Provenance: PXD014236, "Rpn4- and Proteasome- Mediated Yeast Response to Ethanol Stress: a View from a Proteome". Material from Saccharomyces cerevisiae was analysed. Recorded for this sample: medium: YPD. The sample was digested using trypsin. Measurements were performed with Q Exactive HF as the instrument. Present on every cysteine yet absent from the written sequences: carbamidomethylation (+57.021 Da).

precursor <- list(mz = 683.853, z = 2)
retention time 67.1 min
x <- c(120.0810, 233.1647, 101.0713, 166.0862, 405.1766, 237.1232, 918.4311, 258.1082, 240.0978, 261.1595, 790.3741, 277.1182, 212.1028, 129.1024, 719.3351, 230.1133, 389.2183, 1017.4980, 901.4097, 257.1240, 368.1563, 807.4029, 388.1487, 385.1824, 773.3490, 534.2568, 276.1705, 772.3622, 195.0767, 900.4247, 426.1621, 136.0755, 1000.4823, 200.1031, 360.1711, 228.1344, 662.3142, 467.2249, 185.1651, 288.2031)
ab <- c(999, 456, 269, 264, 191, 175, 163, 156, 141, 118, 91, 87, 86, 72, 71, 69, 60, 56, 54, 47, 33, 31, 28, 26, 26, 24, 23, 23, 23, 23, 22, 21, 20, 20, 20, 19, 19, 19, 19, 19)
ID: KFEEQGAQVLFA [high, 99%]
Monoisotopic mass: 1365.6929 Da | Explained intensity: 78% | Bond coverage: 8 of 11 | Organism: Saccharomyces cerevisiae | Precursor neutral mass: 1365.691 Da | Peptide ends: one end was not made by the enzyme | Order not shown by the fragments: K1-F2, F11-A12
Fragment ions: 101.0713 [imm. Q] | 120.0810 [imm. F] | 200.1031 [int(AQ)] | 228.1344 [int(QV)] | 230.1133 [int(EQ-CO)] | 233.1647 [int(LF-CO)] | 237.1232 [y2] | 240.0978 [int(EQ-H2O)] | 257.1240 [int(QGA)] | 258.1082 [int(EQ)] | 261.1595 [int(LF)] | 276.1705 [b2] | 277.1182 [int(FE)] | 360.1711 [b6^2] | 385.1824 [int(QGAQ)] | 534.2568 [b4] | 662.3142 [b5] | 719.3351 [b6] | 772.3622 [b7-H2O] | 773.3490 [b7-NH3] | 790.3741 [b7] | 900.4247 [b8-H2O] | 901.4097 [b8-NH3] | 918.4311 [b8] | 1017.4980 [b9]